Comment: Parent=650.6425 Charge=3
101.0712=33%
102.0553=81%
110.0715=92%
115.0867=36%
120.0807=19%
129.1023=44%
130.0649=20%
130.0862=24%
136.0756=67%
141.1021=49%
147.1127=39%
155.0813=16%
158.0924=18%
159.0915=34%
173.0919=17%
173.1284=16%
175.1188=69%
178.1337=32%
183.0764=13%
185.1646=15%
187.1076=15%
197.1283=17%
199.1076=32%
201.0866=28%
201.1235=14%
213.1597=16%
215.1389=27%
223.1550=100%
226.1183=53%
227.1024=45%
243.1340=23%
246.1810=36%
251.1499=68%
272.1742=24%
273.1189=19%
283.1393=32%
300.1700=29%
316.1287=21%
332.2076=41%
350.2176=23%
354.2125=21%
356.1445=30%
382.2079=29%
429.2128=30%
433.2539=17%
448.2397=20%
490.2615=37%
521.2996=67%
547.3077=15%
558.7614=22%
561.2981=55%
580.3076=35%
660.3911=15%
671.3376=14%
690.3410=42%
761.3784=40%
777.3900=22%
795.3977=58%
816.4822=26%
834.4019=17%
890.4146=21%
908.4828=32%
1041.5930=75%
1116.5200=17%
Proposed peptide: IWELEYPEEAEASLDR
Confidence: very high
Theoretical neutral mass: 1948.9054 Da
Matched intensity: 31%
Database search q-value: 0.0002
Measured neutral mass: 1948.906 Da
Peak assignments:
y1 +R	175.1188
y4 +SLD	490.2615
y5 +A	561.2981
y6 +E	690.3410
y7 +A	761.3784
y8 +E	890.4146
y10 +PE	1116.5200
y10²⁺	558.7614
b2 +IW	300.1700
b3 +E	429.2128
b5 +LE	671.3376
b6 +Y	834.4019
y1-NH3	158.0924
y2-NH3	273.1189
a2	272.1742
int PEE	356.1445
imm. E	102.0553
imm. Y	136.0756
imm. W	159.0915
Probable second peptide in the scan: HIVTESQLPQGVLVSDVK (3+, m/z 650.36): y1 147.1127, y2 246.1810, b2 251.1499, b3 350.2176, y4 448.2397, y5 547.3077, b5 580.3076, y6 660.3911, b7 795.3977, y8 816.4822, b8 908.4828, y10 1041.5930

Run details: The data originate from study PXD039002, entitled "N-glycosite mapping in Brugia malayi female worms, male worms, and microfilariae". Sample organism: Brugia malayi. The sample: material: whole worms; time: adult male; treatment: PNGase F deglycosylation in 18O water; extract: total tryptic peptides (no enrichment). The protease used was trypsin. For these measurements the instrument was Q Exactive.